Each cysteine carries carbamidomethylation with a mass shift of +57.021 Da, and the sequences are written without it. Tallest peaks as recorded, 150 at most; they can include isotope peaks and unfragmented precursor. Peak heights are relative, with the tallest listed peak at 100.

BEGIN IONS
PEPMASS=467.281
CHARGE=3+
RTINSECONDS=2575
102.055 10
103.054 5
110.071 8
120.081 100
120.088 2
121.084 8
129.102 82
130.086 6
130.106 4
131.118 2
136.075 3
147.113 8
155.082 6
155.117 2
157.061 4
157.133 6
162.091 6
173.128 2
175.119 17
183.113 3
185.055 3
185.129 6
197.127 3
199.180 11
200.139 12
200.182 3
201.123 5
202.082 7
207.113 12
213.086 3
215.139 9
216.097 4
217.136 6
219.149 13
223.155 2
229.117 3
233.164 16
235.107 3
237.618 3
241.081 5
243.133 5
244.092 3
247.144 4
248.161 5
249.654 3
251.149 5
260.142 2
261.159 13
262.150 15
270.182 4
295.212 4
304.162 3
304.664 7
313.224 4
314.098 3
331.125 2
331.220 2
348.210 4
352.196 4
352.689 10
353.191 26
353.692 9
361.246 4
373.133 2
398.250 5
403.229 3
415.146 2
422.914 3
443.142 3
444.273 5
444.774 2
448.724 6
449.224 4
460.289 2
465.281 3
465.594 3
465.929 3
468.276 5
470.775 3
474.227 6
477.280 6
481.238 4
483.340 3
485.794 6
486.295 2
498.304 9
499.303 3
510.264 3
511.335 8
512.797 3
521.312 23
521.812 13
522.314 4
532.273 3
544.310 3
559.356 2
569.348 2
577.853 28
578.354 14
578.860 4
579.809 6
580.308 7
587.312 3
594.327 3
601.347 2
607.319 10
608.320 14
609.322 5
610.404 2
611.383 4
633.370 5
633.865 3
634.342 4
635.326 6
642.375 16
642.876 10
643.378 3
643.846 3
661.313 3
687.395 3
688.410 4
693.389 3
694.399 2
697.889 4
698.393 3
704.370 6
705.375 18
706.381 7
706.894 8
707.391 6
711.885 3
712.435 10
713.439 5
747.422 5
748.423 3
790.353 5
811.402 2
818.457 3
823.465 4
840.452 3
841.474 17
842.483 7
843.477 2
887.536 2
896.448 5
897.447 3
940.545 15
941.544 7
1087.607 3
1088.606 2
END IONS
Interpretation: AKLFVETLHITK [confident]
Formula: C66H110N16O17
Share of listed intensity explained: 36%
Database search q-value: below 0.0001
Species: Mus musculus
Observed mass: 1398.821 Da
Fragment annotation: 102.06 -> imm(E) | 110.07 -> imm(H) | 120.08 -> imm(F) | 121.08 -> imm(F) 13C | 129.10 -> y1-18 | 130.09 -> y1-17 | 130.11 -> y1-18 13C | 147.11 -> y1 | 183.11 -> b2-17 | 200.14 -> b2 | 248.16 -> y2 | 249.65 -> y4^2 | 295.21 -> b3-18 | 313.22 -> b3 | 348.21 -> y6-17^2 | 352.20 -> int TLH | 361.25 -> y3 | 460.29 -> b4 | 465.28 -> int TLHI | 470.78 -> y8^2 | 481.24 -> int ETLH | 498.30 -> y4 | 499.30 -> y4 13C | 544.31 -> y9^2 | 559.36 -> b5 | 611.38 -> y5 | 688.41 -> b6 | 712.44 -> y6 | 713.44 -> y6 13C | 823.47 -> y7-18 | 841.47 -> y7 | 842.48 -> y7 13C | 940.55 -> y8 | 941.54 -> y8 13C | 1087.61 -> y9 | 1088.61 -> y9 13C
Likely interfering peptide: RIQLVEEELDR, charge 3, m/z 467.26; its peaks: 175.12 -> y1 | 398.25 -> b3 | 403.23 -> y3 | 511.34 -> b4 | 532.27 -> y4 | 610.40 -> b5 | 661.31 -> y5 | 790.35 -> y6

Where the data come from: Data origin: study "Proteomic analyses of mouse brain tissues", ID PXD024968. Origin (species): Mus musculus. Tissue proteins run briefly into an SDS-PAGE gel, single band excised, trypsin digested; label-free shotgun LC-MS/MS on a Q Exactive HF; Mascot search against mouse SwissProt. Peptides were produced with trypsin as the protease. Fragmentation: HCD; instrument: Q Exactive HF.